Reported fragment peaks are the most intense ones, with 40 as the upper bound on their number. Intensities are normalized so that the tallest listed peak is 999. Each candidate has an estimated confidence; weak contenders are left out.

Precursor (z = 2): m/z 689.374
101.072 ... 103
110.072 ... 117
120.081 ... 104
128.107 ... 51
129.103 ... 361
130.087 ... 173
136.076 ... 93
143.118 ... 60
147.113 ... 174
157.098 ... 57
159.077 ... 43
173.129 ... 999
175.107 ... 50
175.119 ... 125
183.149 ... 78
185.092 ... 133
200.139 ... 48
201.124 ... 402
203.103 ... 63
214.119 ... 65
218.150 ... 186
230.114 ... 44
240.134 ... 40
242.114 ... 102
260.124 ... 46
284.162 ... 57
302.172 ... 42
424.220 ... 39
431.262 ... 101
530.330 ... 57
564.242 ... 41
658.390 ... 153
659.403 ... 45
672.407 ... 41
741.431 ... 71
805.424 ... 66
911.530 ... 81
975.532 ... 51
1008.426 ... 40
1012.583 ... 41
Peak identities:
mz,ion
147.113,y_1 +K
218.150,y_2 +A
431.262,y_4 +NV
530.330,y_5 +V
658.390,y_7 +GA
805.424,y_8 +M[+15.9949]
975.532,y_10 +GL
201.124,b_2 +TV
302.172,b_3 +T
129.103,y_1-H2O
130.087,y_1-NH3
200.139,y_2-H2O
741.431,y_8-CH4SO
911.530,y_10-CH4SO
1012.583,y_11-CH4SO
284.162,b_3-H2O
173.129,a_2
159.077,int. TG
175.107,int. TT-CO
185.092,int. TT-H2O
203.103,int. TT
214.119,int. VN
242.114,int. TTG-H2O
260.124,int. TTG
ID: TVTTGLM[+15.9949]GAVNVAK - 99%
Modified residues: oxidation on M7
Formula: C58H104N16O20S
Organism: Homo sapiens

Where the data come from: The analysed material came from Homo sapiens. Sample conditions: material: breast tissue section, tumor-distant; clinical group: breast adenocarcinoma; method: label-free LC-MS/MS, Q Exactive. The experiment used HCD for fragmentation.